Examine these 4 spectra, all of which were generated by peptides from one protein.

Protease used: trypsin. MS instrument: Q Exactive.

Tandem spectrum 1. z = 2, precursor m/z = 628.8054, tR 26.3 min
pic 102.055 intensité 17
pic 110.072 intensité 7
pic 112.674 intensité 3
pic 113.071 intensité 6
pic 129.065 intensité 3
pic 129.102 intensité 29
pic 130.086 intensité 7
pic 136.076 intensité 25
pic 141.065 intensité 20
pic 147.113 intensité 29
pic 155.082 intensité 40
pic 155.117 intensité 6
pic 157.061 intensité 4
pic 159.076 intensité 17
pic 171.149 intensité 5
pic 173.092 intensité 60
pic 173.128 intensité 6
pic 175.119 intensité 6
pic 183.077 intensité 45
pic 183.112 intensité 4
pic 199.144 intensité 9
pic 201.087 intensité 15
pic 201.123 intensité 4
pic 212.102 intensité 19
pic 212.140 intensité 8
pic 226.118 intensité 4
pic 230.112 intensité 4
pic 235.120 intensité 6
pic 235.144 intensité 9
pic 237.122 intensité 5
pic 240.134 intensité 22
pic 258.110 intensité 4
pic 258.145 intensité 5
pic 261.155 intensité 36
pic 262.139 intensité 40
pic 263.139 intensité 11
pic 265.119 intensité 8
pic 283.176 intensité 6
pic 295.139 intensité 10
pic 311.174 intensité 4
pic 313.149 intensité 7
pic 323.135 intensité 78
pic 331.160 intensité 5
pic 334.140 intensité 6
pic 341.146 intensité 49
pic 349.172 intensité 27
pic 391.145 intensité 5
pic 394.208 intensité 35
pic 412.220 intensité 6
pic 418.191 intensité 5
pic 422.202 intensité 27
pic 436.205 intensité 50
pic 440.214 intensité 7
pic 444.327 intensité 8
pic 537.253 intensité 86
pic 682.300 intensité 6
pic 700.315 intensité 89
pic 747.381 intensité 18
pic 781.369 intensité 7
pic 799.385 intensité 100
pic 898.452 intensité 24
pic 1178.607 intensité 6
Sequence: EAGTVVYTSSDK - high, 99%
Peak assignments: 102.06 (a1), 129.07 (internal-AG), 129.10 (y1-H2O), 130.09 (y1-NH3), 136.08 (immonium Y), 141.07 (internal-GT-H2O), 147.11 (y1), 159.08 (internal-GT), 171.15 (internal-VV-CO), 173.09 (a2), 173.13 (internal-TV-CO), 183.08 (b2-H2O), 183.11 (internal-TV-H2O), 199.14 (internal-VV), 201.09 (b2), 201.12 (internal-TV), 230.11 (a3), 235.14 (internal-VY-CO), 237.12 (internal-YT-CO), 240.13 (internal-GTV-H2O), 258.11 (b3), 258.15 (internal-GTV), 262.14 (y2), 263.14 (internal-VY), 265.12 (internal-YT), 331.16 (y3-H2O), 341.15 (b4-H2O), 349.17 (y3), 391.15 (internal-TSSD), 418.19 (y4-H2O), 436.21 (y4), 440.21 (b5-H2O), 537.25 (y5), 682.30 (y6-H2O), 700.32 (y6), 781.37 (y7-H2O), 799.39 (y7), 898.45 (y8)

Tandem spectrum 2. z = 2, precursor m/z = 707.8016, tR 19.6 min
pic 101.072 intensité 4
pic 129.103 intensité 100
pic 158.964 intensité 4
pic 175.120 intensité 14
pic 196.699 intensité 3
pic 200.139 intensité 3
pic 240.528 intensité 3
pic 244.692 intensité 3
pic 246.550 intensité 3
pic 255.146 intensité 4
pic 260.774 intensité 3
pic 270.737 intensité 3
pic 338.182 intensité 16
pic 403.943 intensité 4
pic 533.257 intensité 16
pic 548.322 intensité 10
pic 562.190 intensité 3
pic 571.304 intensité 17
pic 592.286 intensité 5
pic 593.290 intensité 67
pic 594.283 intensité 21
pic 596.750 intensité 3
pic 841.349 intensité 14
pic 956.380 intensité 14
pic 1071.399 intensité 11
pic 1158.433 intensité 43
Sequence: GAKSDDENMEYR - high, 99%
Peak assignments: 101.07 (a2), 175.12 (y1), 338.18 (y2), 841.35 (y6), 956.38 (y7), 1071.40 (y8), 1158.43 (y9)

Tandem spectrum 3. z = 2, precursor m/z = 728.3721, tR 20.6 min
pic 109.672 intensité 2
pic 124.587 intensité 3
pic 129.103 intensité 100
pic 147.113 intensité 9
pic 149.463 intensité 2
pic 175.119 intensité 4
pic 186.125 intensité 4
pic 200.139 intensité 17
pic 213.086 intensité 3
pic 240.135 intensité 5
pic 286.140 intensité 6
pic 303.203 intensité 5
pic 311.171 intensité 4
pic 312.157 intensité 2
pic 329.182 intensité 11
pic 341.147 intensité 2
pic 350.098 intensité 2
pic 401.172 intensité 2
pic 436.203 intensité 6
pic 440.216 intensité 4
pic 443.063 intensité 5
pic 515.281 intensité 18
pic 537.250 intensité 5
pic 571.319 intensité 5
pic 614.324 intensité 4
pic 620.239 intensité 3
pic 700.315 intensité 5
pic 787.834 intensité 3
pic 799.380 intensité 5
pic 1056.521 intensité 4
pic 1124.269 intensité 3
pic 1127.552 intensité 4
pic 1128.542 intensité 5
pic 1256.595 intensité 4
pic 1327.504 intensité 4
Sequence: AKEAGTVVYTSSDK - high, 99%
Peak assignments: 129.10 (y1-H2O), 147.11 (y1), 200.14 (b2), 311.17 (b3-H2O), 312.16 (b3-NH3), 329.18 (b3), 436.20 (y4), 440.22 (b5-NH3), 537.25 (y5), 700.32 (y6), 799.38 (y7), 1056.52 (y10), 1127.55 (y11), 1256.60 (y12)

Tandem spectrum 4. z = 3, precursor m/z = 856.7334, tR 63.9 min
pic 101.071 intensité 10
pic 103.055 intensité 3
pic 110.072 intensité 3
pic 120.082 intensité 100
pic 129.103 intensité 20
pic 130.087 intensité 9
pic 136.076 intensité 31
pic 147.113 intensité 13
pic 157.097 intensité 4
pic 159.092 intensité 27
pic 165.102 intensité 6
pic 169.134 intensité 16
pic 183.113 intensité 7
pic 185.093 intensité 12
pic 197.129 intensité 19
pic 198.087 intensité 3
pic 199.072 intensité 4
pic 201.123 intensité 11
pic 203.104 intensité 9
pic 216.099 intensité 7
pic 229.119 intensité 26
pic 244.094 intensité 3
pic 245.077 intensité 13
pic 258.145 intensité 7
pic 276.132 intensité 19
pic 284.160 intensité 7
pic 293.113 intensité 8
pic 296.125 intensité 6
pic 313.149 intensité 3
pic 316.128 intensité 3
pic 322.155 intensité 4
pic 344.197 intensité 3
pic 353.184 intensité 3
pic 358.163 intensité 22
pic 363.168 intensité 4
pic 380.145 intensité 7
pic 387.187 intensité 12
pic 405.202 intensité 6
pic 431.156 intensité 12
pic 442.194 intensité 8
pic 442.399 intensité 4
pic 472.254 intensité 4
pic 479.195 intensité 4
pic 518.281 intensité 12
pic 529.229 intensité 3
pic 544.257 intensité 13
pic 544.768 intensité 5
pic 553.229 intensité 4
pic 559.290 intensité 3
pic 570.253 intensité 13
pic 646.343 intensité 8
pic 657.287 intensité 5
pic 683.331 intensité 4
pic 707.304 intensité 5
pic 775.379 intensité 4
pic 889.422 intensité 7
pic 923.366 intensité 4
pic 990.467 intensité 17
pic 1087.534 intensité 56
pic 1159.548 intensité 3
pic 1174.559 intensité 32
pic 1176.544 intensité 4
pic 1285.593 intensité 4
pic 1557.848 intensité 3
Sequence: LDEWYESPVFQSPTNEQIEEK - high, 99%
Peak assignments: 101.07 (immonium Q), 120.08 (immonium F), 129.10 (y1-H2O), 130.09 (y1-NH3), 136.08 (immonium Y), 147.11 (y1), 157.10 (internal-SP-CO), 159.09 (immonium W), 169.13 (internal-PV-CO), 185.09 (internal-SP), 197.13 (internal-PV), 198.09 (internal-QS-H2O), 201.12 (a2), 203.10 (y3(2+)), 216.10 (internal-QS), 229.12 (b2), 244.09 (internal-NE), 245.08 (internal-DE), 258.15 (y2-H2O), 276.13 (internal-FQ), 284.16 (internal-SPV), 293.11 (internal-YE), 313.15 (internal-QSP), 316.13 (internal-EW), 344.20 (internal-PVF), 358.16 (b3), 363.17 (internal-FQS), 380.15 (internal-YES), 387.19 (y3-H2O), 405.20 (y3), 431.16 (internal-DEW), 442.19 (internal-PTNE), 472.25 (internal-PVFQ), 479.20 (internal-EWY), 518.28 (y4), 544.26 (y9(2+)), 559.29 (internal-PVFQS), 570.25 (internal-PTNEQ), 646.34 (y5), 707.30 (b5), 775.38 (y6), 889.42 (y7), 923.37 (b7), 990.47 (y8), 1087.53 (y9), 1174.56 (y10), 1285.59 (y11-NH3)

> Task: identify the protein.
DNA-directed RNA polymerase subunit beta (rpoB, A0A0B7GX19, Treponema phagedenis).

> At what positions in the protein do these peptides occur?
AKEAGTVVYTSSDK (685-698), EAGTVVYTSSDK (687-698), GAKSDDENMEYR (705-716), LDEWYESPVFQSPTNEQIEEK (988-1008).

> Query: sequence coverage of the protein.
Of the 1174 residues in the protein, the peptides cover 47, or 4%.